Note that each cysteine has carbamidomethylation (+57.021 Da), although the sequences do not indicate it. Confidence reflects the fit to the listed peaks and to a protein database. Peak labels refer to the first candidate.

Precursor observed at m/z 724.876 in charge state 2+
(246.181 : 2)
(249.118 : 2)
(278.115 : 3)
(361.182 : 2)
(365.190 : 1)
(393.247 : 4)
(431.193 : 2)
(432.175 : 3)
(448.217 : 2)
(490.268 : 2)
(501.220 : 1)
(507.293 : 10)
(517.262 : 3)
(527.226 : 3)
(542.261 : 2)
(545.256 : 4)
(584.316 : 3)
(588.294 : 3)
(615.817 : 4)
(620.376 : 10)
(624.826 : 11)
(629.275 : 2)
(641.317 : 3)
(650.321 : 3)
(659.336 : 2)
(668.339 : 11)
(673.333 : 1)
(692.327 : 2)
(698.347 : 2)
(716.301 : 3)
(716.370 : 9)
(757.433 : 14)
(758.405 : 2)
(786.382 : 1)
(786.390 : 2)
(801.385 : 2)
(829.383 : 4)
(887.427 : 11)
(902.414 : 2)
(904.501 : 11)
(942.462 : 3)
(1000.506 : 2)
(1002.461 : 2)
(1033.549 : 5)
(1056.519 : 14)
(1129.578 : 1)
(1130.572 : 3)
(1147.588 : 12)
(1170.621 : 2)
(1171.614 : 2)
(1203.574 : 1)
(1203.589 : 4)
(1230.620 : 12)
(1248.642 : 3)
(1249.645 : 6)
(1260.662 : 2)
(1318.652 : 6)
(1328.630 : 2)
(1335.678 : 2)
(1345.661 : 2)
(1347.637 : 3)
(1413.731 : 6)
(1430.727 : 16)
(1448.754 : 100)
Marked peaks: 246.181 [y2 +VK], 393.247 [y3 +F], 507.293 [y4 +N], 620.376 [y5 +L], 757.433 [y6 +H], 904.501 [y7 +F], 1033.549 [y8 +E], 1147.588 [y9 +N], 1248.642 [y10 +T], 624.826 [y10^2+], 1335.678 [y11 +S], 668.339 [y11^2+], 545.256 [b5], 692.327 [b6 +F], 829.383 [b7 +H], 942.462 [b8 +L], 1056.519 [b9 +N], 1203.574 [b10 +F], 490.268 [y4-17], 1129.578 [y9-18], 1130.572 [y9-17], 1230.620 [y10-18], 615.817 [y10-18^2+], 1318.652 [y11-17], 659.336 [y11-18^2+], 517.262 [a5], 801.385 [a7], 716.370 [precursor-17^2+], 1448.754 [precursor], 365.190 [internal-HLN], 432.175 [internal-STNE]
Best match: LSTNEFHLNFVK - confident
Modifications: none
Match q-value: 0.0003
Species: Caulobacter vibrioides
Neutral mass: 1447.737 Da
Order not shown by the fragments: V11-K12

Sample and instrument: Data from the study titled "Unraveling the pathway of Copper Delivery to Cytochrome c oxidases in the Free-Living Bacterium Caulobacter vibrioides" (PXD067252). Taxon: Caulobacter vibrioides NA1000. The sample: strain: NA1000; material: whole cells. Proteolysis was carried out with trypsin. The experiment used timsTOF Pro as its mass spectrometer.